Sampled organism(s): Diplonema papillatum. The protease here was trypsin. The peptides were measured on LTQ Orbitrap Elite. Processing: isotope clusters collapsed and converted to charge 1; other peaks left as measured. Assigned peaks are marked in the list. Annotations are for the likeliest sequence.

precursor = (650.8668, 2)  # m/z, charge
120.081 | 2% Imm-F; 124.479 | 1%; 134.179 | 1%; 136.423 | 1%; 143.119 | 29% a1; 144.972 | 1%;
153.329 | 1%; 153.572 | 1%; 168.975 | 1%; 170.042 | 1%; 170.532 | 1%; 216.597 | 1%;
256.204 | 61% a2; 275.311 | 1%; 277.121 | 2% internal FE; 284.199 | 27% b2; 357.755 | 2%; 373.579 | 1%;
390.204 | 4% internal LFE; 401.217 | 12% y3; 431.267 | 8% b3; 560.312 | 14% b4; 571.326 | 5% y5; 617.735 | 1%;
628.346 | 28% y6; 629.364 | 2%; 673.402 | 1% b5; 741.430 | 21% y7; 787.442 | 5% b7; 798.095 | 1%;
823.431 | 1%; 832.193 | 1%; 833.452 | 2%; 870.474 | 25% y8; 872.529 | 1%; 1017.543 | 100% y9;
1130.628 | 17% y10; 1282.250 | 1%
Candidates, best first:
1. (cam)-LLFELGGIPER (85%)
2. another sequence or form (15%)
PTMs: carbamidomethylation on the N-terminus | Formula: C60H97N15O17 | Error: +0.3 ppm | Bonds covered: 8 of 10 | Neutral mass: 1299.719 Da | Order taken from the database: P9-R11